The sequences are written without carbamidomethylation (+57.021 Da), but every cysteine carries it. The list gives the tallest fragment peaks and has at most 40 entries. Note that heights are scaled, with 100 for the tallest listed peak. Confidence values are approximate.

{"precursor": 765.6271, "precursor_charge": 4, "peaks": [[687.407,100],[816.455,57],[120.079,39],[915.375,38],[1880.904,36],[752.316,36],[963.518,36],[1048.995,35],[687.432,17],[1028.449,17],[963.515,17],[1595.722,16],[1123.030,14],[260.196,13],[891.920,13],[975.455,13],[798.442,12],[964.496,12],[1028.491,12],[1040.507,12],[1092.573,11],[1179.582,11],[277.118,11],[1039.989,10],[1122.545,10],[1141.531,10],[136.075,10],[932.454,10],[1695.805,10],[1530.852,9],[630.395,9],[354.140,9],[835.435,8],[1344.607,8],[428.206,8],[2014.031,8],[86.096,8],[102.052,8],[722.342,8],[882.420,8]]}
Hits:
1. KDDTEYYLLTSEHVSVSEFEGQEILK (highly likely, 90%)
Modifications: none; Intensity explained: 73%; From protein: Fumarate hydratase class I, aerobic (fumA, P0AC33); Taxon: Escherichia coli; Order not fixed by the main ion series: K1-Y6, T10-H13, V14-V16, G21-I24, L25-K26
What each peak is: y2 = 260.196 | y6 = 687.407 | y7 = 816.455 | y8 = 963.515 | y9 = 1092.573 | y10 = 1179.582 | b6 = 752.316 | b7 = 915.375 | b8 = 1028.449 | b9 = 1141.531 | b13 = 1595.722 | b16 = 1880.904 | b18(2+) = 1048.995 | y7-18 = 798.442 | y18-18 = 2014.031 | b15-18(2+) = 882.420 | b16-17(2+) = 932.454 | b17-18(2+) = 975.455 | b18-18(2+) = 1039.989 | int EF = 277.118 | int SEH = 354.140 | imm(L/I) = 86.096 | imm(F) = 120.079 | imm(Y) = 136.075

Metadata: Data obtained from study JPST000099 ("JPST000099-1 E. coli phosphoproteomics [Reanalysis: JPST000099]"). Taxonomy: Escherichia coli. Experimental condition: extract: phosphopeptide enrichment. Proteins were proteolysed with trypsin. The mass spectrometer was TripleTOF 5600.